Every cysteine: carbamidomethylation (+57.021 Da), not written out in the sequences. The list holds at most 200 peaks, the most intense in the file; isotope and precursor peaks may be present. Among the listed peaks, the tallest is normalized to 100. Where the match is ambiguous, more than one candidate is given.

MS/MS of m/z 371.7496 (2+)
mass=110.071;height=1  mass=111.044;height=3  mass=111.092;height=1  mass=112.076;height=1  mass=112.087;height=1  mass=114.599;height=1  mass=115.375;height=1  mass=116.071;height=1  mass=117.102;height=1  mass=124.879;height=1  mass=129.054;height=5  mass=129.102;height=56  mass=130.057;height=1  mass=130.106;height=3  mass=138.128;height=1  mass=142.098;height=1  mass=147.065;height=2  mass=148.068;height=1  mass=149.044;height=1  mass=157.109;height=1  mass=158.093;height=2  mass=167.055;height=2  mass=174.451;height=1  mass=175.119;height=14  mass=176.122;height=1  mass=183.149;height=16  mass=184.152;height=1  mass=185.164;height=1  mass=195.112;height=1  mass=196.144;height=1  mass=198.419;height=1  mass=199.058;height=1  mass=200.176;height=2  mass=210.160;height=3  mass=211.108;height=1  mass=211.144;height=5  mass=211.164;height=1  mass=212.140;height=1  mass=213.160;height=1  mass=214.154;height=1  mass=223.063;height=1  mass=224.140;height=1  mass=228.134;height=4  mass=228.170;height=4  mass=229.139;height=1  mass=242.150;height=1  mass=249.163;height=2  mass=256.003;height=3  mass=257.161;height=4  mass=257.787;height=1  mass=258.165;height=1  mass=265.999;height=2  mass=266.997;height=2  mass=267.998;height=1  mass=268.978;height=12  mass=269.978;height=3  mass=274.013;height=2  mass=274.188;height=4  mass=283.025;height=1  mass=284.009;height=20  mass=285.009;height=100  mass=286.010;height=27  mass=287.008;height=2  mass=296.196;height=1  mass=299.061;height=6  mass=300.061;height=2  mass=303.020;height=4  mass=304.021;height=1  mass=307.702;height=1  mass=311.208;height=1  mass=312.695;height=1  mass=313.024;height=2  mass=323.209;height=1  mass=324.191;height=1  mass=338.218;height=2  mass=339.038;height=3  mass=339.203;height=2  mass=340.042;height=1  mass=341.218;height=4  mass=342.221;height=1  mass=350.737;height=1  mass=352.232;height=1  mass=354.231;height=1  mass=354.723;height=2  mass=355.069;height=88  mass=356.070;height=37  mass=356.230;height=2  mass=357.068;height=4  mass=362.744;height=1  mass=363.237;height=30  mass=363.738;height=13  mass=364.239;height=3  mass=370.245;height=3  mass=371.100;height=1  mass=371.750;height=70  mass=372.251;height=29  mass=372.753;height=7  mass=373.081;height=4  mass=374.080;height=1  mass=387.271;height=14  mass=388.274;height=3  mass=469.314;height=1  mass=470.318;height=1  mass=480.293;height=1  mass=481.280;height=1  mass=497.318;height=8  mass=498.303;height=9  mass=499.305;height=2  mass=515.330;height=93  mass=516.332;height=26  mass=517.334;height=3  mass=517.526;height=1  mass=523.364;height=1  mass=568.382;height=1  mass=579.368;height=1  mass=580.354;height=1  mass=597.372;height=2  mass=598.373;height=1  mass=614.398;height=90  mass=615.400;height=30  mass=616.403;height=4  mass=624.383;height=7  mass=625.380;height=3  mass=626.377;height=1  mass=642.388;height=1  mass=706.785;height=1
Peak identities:
- 112.09: Imm-R-NH3
- 157.11: y1-H2O
- 158.09: y1-NH3
- 175.12: y1
- 176.12: y1 13C
- 185.16: int(LV-CO)
- 200.18: a2
- 210.16: b2-H2O
- 211.14: b2-NH3
- 211.16: b2-H2O 13C
- 213.16: int(LV)
- 214.15: int(QL-CO)
- 228.13: int(VQ)
- 228.17: b2
- 229.14: int(VQ) 13C
- 242.15: int(QL)
- 257.16: y2-NH3
- 258.17: y2-NH3 13C
- 274.19: y2
- 307.70: y5²⁺
- 338.22: b3-H2O
- 339.20: b3-NH3
- 341.22: int(VQL)
- 342.22: int(VQL) 13C
- 356.23: b3
- 362.74: parent-H2O²⁺
- 363.24: parent-NH3²⁺
- 363.74: parent-NH3²⁺ 13C
- 364.24: parent-NH3²⁺ 13C2
- 371.75: parent²⁺
- 372.25: parent²⁺ 13C
- 372.75: parent²⁺ 13C2
- 387.27: y3
- 388.27: y3 13C
- 469.31: b4
- 470.32: b4 13C
- 497.32: y4-H2O
- 498.30: y4-NH3
- 499.31: y4-NH3 13C
- 515.33: y4
- 516.33: y4 13C
- 517.33: y4 13C2
- 568.38: b5
- 597.37: y5-NH3
- 598.37: y5-NH3 13C
- 614.40: y5
- 615.40: y5 13C
- 616.40: y5 13C2
Match: KVQLVR
Match confidence: secure
PTMs: none | Backbone bonds with an ion: 5 of 5 | Taxon: Homo sapiens

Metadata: Species of origin: Homo sapiens. The protease used was trypsin. These are HCD spectra.